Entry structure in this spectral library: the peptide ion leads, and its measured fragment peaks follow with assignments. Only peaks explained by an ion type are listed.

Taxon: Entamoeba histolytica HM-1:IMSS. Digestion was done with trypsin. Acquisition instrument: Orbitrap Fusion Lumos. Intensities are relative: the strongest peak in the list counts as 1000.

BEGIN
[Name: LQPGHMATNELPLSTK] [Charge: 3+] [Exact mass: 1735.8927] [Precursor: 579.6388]
mz, Relative intensity, assignment
545.329, 1000, y5
242.150, 567, b2
748.382, 408, y14^2
292.141, 388, int(PGH)
335.193, 339, y3
225.123, 328, b2-NH3
1073.583, 323, y10
1204.625, 211, y11
671.345, 192, y12^2
423.182, 188, int(PGHM)
248.161, 187, y2
494.218, 172, int(PGHMA)
1002.545, 172, y9
658.411, 169, y6
739.376, 111, y14-H2O^2
901.497, 111, y8
298.176, 92, int(PLS)
527.319, 90, y5-H2O
END
Confidence: high

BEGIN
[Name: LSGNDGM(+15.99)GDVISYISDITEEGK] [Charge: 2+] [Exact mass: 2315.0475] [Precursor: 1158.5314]
mz, Relative intensity, assignment
1241.589, 1000, y11
878.410, 750, y8
1354.673, 606, y12
563.267, 521, y5
991.493, 421, y9
1154.557, 357, y10
1625.794, 298, y15
204.134, 275, y2
676.352, 257, y6
333.177, 223, y3
1453.746, 206, y13
462.219, 205, y4
791.380, 191, y7
863.318, 156, b9
962.390, 149, b10
315.167, 136, y3-H2O
487.216, 120, b5
945.363, 120, b10-NH3
944.376, 117, b10-H2O
1829.842, 96, y17
934.392, 96, a10
1075.474, 94, b11
1765.851, 86, y17-CH4SO
374.131, 85, int(SGND)
1568.767, 80, y14
527.210, 78, b6-NH3
674.244, 75, b7-NH3
201.124, 72, b2
845.305, 69, b9-H2O
898.390, 69, b10-CH4SO
1223.580, 68, y11-H2O
444.210, 62, y4-H2O
860.400, 60, y8-H2O
173.129, 58, a2
1011.472, 56, b11-CH4SO
799.319, 55, b9-CH4SO
320.091, 52, int(DGM(+15.99))
1057.457, 50, b11-H2O
372.188, 50, b4
1336.657, 48, y12-H2O
691.272, 46, b7
287.099, 45, int(GND)
1126.533, 44, prec-CH4SO^2
1772.817, 44, y16
1144.500, 43, b12-H2O
627.275, 42, b7-CH4SO
377.112, 42, int(DGM(+15.99)G)
526.225, 41, b6-H2O
240.134, 39, b3-H2O
1325.567, 39, b13
END
Confidence: high

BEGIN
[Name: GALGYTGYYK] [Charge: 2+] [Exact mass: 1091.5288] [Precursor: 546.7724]
mz, Relative intensity, assignment
851.392, 1000, y7
136.076, 393, imm. Y
631.309, 326, y5
310.176, 297, y2
794.372, 260, y6
147.113, 199, y1
129.102, 198, y1-H2O
530.261, 175, y4
129.066, 166, b2
964.477, 128, y8
322.140, 115, int(GYT)
130.086, 98, y1-NH3
242.150, 84, b3
171.113, 76, int(LG)
473.239, 66, y3
143.118, 48, int(LG-CO)
833.377, 46, y7-H2O
379.161, 45, int(GYTG)
299.171, 40, b4
304.130, 39, int(GYT-H2O)
292.165, 38, y2-H2O
193.097, 38, int(GY-CO)
485.203, 33, int(YTGY)
221.092, 29, int(GY)
271.176, 29, a4
END
Confidence: high

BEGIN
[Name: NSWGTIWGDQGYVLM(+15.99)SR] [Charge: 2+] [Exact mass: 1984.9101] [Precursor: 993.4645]
mz, Relative intensity, assignment
159.092, 1000, imm. W
1263.610, 981, y11-CH4SO
1327.608, 871, y11
1141.530, 715, y10
1077.532, 648, y10-CH4SO
528.221, 361, b5-H2O
969.482, 301, y8
388.162, 291, b3
1534.763, 262, y14-CH4SO
905.484, 262, y8-CH4SO
1598.764, 219, y14
1440.693, 199, y12
522.270, 192, y4
1376.690, 190, y12-CH4SO
202.082, 188, b2
370.152, 186, b3-H2O
841.422, 157, y7
327.146, 154, int(WGT-H2O)
409.188, 146, y3
621.340, 142, y5
641.304, 141, b6-H2O
777.429, 124, y7-CH4SO
1084.513, 120, y9
175.119, 120, y1
262.151, 119, y2
458.275, 111, y4-CH4SO
427.173, 111, b4-H2O
1020.513, 103, y9-CH4SO
345.156, 96, int(WGT)
1477.744, 95, y13-CH4SO
1542.743, 87, y13+i
445.183, 86, b4
546.229, 81, b5
274.119, 77, int(SW)
174.088, 70, a2
1541.739, 70, y13
557.340, 68, y5-CH4SO
244.108, 59, int(WG)
END
Confidence: high

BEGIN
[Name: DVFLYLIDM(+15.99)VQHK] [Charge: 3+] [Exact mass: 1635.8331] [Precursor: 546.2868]
mz, Relative intensity, assignment
187.108, 1000, a2
233.165, 243, int(FL-CO)
261.160, 236, int(FL)
249.160, 215, int(LY-CO)
886.445, 205, y7
277.155, 178, int(LY)
215.103, 174, b2
773.363, 171, y6
822.446, 126, y7-CH4SO
424.223, 118, int(FLY)
284.171, 96, y2
709.360, 93, y6-CH4SO
999.529, 87, y8
443.727, 76, y7^2
1162.591, 69, y9
935.531, 62, y8-CH4SO
500.270, 59, y8^2
658.335, 50, y5
390.239, 45, int(LYL)
395.202, 40, y3-NH3
1098.595, 40, y9-CH4SO
362.171, 37, b3
266.162, 37, y2-H2O
511.299, 34, y4
582.302, 33, y9^2+i
594.337, 29, y5-CH4SO
412.229, 28, y3
581.801, 24, y9^2
868.432, 22, y7-H2O
394.220, 22, y3-H2O
549.801, 21, y9-CH4SO^2
END
Confidence: high

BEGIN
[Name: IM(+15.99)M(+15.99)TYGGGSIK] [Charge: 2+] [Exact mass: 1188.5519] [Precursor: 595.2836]
mz, Relative intensity, assignment
865.440, 1000, y9-CH4SO
782.403, 839, y8
929.438, 707, y9
518.293, 655, y6
261.127, 633, b2
681.356, 604, y7
147.113, 420, y1
538.741, 371, y10^2
563.283, 308, prec-CH4SO^2
197.128, 288, b2-CH4SO
506.742, 232, y10-CH4SO^2
1012.475, 212, y10-CH4SO
130.086, 207, y1-NH3
295.078, 186, int(M(+15.99)M(+15.99))
764.393, 184, y8-H2O
129.102, 180, y1-H2O
231.080, 171, int(M(+15.99)T-H2O)
461.271, 154, y5
529.734, 113, y10-H2O^2
1076.472, 104, y10
911.426, 101, y9-H2O
344.164, 86, b3-CH4SO
408.161, 84, b3
404.251, 82, y4
260.197, 79, y2
347.229, 76, y3
249.090, 61, int(M(+15.99)T)
396.126, 60, int(M(+15.99)M(+15.99)T)
456.219, 59, y9-H2O^2
465.222, 57, y9^2
378.116, 53, int(M(+15.99)M(+15.99)T-H2O)
491.198, 45, b4-H2O
136.076, 41, imm. Y
509.209, 38, b4
259.105, 32, int(GGGS)
END
Confidence: high